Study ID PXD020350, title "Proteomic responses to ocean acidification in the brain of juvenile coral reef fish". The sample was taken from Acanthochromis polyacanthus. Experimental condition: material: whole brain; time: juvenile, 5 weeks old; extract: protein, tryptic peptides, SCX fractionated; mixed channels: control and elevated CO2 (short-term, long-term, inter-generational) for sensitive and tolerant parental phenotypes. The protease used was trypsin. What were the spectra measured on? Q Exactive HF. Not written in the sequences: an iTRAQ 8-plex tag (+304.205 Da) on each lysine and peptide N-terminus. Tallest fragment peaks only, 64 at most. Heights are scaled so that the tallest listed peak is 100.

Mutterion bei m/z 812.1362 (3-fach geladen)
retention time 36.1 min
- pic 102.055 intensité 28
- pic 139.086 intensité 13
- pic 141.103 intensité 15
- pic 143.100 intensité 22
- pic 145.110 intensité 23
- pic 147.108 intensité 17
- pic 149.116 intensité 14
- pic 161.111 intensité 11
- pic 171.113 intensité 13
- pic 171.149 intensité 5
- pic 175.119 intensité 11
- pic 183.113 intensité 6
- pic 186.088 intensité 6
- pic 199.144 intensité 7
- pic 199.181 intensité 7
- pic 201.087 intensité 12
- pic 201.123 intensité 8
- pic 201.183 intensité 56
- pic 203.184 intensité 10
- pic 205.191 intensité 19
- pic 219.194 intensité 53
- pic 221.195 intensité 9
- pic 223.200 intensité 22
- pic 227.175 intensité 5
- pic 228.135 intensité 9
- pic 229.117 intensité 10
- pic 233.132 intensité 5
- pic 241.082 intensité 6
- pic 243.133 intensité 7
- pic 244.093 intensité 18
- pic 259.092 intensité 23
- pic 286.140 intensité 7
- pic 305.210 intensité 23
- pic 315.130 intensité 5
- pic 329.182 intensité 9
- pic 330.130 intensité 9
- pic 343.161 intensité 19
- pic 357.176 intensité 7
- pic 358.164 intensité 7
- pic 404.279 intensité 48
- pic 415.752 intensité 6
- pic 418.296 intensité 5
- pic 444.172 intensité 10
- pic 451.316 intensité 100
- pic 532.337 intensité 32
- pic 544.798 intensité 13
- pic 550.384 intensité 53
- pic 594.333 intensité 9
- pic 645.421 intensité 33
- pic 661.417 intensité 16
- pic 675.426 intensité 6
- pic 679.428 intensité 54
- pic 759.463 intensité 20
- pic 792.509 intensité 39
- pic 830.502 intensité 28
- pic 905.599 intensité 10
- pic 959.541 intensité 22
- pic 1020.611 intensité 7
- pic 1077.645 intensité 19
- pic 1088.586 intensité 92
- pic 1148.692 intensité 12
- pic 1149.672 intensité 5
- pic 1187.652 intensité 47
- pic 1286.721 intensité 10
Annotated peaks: {"immonium E": 102.06, "internal-VA": 171.11, "internal-VV-CO": 171.15, "internal-NA": 186.09, "internal-VV": 199.14, "internal-LI-CO": 199.18, "internal-AE": 201.09, "internal-EV-CO": 201.12, "internal-LI": 227.18, "internal-IN": 228.14, "internal-EV": 229.12, "internal-EE-H2O": 241.08, "internal-IE": 243.13, "internal-AGD": 244.09, "internal-EE": 259.09, "internal-GDL": 286.14, "cleaved tag": 305.21, "internal-NAE": 315.13, "internal-AEE": 330.13, "internal-VAGD": 343.16, "internal-AGDL": 357.18, "b1": 404.28, "internal-NAEE": 444.17, "y1": 451.32, "b2": 532.34, "y2": 550.38, "b3": 645.42, "y3-H2O": 661.42, "y3": 679.43, "b4": 759.46, "y4": 792.51, "b5": 830.50, "y5": 905.60, "b6": 959.54, "y6": 1020.61, "y7": 1077.65, "b7": 1088.59, "b8": 1187.65, "b9": 1286.72}
Proposed peptides: {"VQINAEEVVAGDLIEVK": 0.99}
Chemical formula: C94[13C]14H184N26[15N]2O34
Monoisotopic mass: 2433.3940 Da
Matched intensity: 70%
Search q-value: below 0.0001
Protein: Sodium/potassium-transporting ATPase subunit alpha (A0A3Q1G984)
Position in protein: 165-181
Species: Acanthochromis polyacanthus
Order not fixed by the main ion series: none